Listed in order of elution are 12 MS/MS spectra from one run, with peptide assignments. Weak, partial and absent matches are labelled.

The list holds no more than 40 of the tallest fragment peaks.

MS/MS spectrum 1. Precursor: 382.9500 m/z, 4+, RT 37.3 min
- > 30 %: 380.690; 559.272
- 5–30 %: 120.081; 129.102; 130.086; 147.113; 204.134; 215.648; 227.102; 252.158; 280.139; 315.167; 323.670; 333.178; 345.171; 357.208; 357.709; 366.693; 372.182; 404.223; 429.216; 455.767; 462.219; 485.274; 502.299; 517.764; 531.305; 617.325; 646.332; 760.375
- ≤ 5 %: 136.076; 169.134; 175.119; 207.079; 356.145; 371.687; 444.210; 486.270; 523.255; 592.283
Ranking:
1. KGPN(+0.98)HGPAPIPEEGK, 0.90
Matched peaks: b8^2+ (380.690), y5 (559.272), y5^2+ (280.139), b9^2+ (429.216), y1-18 (129.102), y1 (147.113), b8 (760.375), b7^2+ (345.171), y3-18 (315.167), y3 (333.178), y4 (462.219), y1-17 (130.086), y2 (204.134), PE internal (227.102), y4-18 (444.210), b6 (592.283), PEE internal (356.145), b8-18^2+ (371.687)

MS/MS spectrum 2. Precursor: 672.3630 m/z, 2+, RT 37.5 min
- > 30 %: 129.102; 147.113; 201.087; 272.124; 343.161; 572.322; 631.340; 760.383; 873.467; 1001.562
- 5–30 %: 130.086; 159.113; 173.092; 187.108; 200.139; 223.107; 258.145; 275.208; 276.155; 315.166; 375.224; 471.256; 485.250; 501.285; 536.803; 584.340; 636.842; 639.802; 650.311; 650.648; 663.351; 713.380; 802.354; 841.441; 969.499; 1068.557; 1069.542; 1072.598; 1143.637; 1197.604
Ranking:
1. AEAAKIEGAQVEK, 0.99
Matched peaks: y8 (873.467), y1-18 (129.102), y7 (760.383), b3 (272.124), b2 (201.087), y11^2+ (572.322), y1 (147.113), y9 (1001.562), y6 (631.340), b4 (343.161), b6 (584.340), y2 (276.155), y9^2+ (501.285), b10 (969.499), a2 (173.092), AK internal (200.139), y10 (1072.598), y11 (1143.637), y10^2+ (536.803), y2-18 (258.145), y1-17 (130.086), b7 (713.380), b12 (1197.604), y3 (375.224), parent-18^2+ (663.351), b5 (471.256), b9 (841.441), y12^2+ (636.842), b10^2+ (485.250), a4 (315.166)

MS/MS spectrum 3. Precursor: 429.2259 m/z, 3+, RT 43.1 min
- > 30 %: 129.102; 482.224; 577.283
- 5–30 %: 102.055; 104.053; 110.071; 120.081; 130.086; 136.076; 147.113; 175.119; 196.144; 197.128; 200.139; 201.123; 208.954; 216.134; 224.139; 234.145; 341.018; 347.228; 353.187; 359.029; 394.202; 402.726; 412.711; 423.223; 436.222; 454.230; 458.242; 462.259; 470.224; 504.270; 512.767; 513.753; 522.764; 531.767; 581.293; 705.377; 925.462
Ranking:
1. QLEE(-18.01)VKDDLSK, 0.80
2. QLE(-18.01)EVKDDLSK, 0.10
The fragments leave the site open.
Matched peaks for the first candidate: y1-18 (129.102), b4 (482.224), y5 (577.283), y1 (147.113), y1-17 (130.086), y2 (234.145), y9^2+ (522.764), b2-18 (224.139), b8^2+ (470.224), y6 (705.377), imm(E) (102.055), y7^2+ (402.726), b5 (581.293), y8^2+ (458.242), parent-18^3+ (423.223), y3 (347.228), b7^2+ (412.711), y2-18 (216.134), a4 (454.230), y4 (462.259), LS internal (201.123), y9-18^2+ (513.753)

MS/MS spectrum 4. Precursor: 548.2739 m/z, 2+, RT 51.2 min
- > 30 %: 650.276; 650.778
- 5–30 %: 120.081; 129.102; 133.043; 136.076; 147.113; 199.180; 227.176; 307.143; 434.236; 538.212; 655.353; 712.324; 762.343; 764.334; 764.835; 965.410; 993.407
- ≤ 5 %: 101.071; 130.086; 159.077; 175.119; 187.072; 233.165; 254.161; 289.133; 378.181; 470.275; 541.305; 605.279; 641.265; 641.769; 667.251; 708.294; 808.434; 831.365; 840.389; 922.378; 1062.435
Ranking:
1. DATNYIDRK, 0.45
Matched peaks: y1-18 (129.102), y1 (147.113), imm(Y) (136.076), y1-17 (130.086), y6 (808.434), a2 (159.077), b2 (187.072)

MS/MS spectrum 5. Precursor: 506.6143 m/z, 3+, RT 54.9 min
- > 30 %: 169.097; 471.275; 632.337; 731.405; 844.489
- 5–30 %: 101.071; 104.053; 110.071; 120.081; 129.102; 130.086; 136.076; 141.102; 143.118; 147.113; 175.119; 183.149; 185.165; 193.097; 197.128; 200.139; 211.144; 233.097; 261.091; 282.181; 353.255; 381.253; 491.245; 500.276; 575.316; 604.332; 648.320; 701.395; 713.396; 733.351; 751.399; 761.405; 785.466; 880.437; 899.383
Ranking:
1. QIDKLASLDDVTAK selected as M+1, 0.60
Matched peaks: y1-18 (129.102), y6 (648.320), y1 (147.113), parent-18^3+ (500.276), a1 (101.071), y2-18 (200.139), y1-17 (130.086), y7 (761.405)

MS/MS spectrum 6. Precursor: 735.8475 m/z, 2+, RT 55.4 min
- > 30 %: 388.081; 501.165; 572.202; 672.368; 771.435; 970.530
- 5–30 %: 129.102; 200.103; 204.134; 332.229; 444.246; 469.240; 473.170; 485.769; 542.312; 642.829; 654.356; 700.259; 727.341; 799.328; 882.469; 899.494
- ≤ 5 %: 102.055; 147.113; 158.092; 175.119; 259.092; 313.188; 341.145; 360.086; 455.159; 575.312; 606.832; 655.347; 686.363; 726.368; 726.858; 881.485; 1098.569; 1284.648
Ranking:
1. C(+39.99)DELAQVPNEKGK, 0.75
Matched peaks: y6 (672.368), b4 (501.165), b5 (572.202), y7 (771.435), b3 (388.081), y9 (970.530), y8 (899.494), y8-17 (882.469), a4 (473.170), PNEK internal (469.240), y2 (204.134), b7 (799.328), y9^2+ (485.769), b6 (700.259), y3 (332.229), y1-18 (129.102), parent-17^2+ (727.341), y4-17 (444.246), AQ internal (200.103), y10^2+ (542.312), y6-18 (654.356), PNE internal (341.145), y8-18 (881.485), LAQ internal (313.188), y11^2+ (606.832), y6-17 (655.347), imm(E) (102.055), a3 (360.086), y1 (147.113), y5 (575.312)

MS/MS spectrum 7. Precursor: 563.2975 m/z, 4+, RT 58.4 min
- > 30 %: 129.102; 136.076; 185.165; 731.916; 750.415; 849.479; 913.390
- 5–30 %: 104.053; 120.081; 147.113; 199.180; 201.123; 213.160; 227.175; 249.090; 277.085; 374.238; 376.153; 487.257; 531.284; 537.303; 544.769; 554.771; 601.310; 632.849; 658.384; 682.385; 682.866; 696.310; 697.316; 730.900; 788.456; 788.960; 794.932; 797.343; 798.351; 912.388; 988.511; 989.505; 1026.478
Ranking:
1. EVYGKPLVYLDN(+0.98)GATTQKPR, 0.40
2. TDERRVM(+15.99)QVISNFVNNAIK, 0.05
The evidence is split between these peptides.
Matched peaks for the first candidate: imm(Y) (136.076), y10^2+ (544.769), a2 (201.123), y9^2+ (487.257), y11^2+ (601.310)

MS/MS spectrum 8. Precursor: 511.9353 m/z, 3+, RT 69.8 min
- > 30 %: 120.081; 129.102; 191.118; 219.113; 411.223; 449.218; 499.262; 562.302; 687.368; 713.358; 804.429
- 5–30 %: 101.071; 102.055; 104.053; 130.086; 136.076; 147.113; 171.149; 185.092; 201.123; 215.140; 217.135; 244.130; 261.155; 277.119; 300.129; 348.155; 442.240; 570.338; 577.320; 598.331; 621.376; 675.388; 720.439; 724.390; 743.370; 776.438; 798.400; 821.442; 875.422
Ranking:
1. RLGN(+0.98)GVDPFSTIEK, 0.95
Matched peaks: imm(F) (120.081), b5 (499.262), y1-18 (129.102), b7 (713.358), y7^2+ (411.223), y7 (821.442), y1 (147.113), b6 (598.331), y5 (577.320), y6 (724.390), a6 (570.338), b4 (442.240), y1-17 (130.086), TI internal (215.140), imm(E) (102.055)

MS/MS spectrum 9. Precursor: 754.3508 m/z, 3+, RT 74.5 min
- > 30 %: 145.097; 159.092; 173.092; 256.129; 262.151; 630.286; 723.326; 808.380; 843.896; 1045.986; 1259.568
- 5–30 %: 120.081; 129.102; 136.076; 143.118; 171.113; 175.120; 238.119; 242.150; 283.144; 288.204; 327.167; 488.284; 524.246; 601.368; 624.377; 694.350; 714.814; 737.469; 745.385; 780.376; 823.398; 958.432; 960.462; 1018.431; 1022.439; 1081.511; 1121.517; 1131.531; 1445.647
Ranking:
1. ATTANDAGIWPDSHEGFLDSR selected as M+1, 0.99
Matched peaks: y11^2+ (630.286), y11 (1259.568), y12^2+ (723.326), y2 (262.151), y14^2+ (808.380), b3-18 (256.129), b2 (173.092), a2 (145.097), imm(W) (159.092), y15^2+ (843.896), GI internal (171.113), y1 (175.120), y12 (1445.647), GI-28 internal (143.118), y17^2+ (958.432), y6 (694.350), y7 (823.398), y12-17^2+ (714.814), y8 (960.462), AGI internal (242.150), b4-18 (327.167), imm(F) (120.081), y9^2+ (524.246)

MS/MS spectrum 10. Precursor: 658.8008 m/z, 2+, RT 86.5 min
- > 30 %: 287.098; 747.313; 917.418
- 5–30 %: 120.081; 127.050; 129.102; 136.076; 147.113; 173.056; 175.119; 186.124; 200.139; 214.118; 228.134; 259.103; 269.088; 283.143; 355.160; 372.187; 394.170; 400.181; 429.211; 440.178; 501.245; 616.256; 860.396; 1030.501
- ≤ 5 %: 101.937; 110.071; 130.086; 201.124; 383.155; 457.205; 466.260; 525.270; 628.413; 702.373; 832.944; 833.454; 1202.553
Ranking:
1. N(+0.98)GNLGIMDYYR, 0.90
2. NGN(+0.98)LGIMDYYR, 0.05
The fragments leave the site open.
Matched peaks for the first candidate: y7 (917.418), b3 (287.098), y5 (747.313), imm(Y) (136.076), y6 (860.396), y8 (1030.501), y3 (501.245), y1 (175.119), a4 (372.187), b4 (400.181), b5-17 (440.178), b3-18 (269.088), b2 (173.056), NL-28 internal (200.139), NL internal (228.134), a3 (259.103), a5 (429.211), b5 (457.205), b4-17 (383.155)

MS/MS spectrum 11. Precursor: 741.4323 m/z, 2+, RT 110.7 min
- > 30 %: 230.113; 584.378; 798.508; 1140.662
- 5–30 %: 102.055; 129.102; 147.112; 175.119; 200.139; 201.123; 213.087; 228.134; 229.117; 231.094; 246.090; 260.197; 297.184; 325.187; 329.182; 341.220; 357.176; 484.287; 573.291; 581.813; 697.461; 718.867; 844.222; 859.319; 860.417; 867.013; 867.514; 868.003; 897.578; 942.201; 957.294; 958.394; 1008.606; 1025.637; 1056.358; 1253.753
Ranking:
1. N(+0.98)LIDQVTIPAGVLK, 0.60
2. NLIDQVTIPAGVLK selected as M+1, 0.35
The 1 Da shift has two readings: isotope or deamidation.
Matched peaks for the first candidate: y6 (584.378), y8 (798.508), y11 (1140.662), b2 (229.117), y1-18 (129.102), y9 (897.578), AGV internal (228.134), a2 (201.123), y7 (697.461), AGVL internal (341.220), y10 (1025.637), y1 (147.112), IDQ internal (357.176), QVT internal (329.182), y10-17 (1008.606), y12 (1253.753), PAGV internal (325.187), y2 (260.197)

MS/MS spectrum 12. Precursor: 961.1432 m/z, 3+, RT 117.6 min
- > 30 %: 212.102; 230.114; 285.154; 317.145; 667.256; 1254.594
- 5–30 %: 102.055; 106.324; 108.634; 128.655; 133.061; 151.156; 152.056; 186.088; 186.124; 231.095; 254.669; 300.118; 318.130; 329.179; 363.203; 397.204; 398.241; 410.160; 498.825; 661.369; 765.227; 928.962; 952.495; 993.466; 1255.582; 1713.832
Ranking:
1. ANVIITGGAEAAVSESGVGGFNSMNALSTR selected as M+1, 0.60
Matched peaks: y12 (1254.594), b3 (285.154), b2 (186.088), b4 (398.241), imm(E) (102.055), y3 (363.203), y9 (993.466), y6 (661.369)

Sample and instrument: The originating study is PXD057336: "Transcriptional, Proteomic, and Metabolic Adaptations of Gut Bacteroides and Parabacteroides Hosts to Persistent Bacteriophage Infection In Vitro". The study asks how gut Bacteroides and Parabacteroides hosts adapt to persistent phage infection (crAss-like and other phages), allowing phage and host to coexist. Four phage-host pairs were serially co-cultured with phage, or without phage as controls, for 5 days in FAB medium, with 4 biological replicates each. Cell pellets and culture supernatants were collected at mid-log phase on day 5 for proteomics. Proteolytic enzyme: trypsin. Spectra were acquired by HCD fragmentation; the instrument was Orbitrap Exploris 480.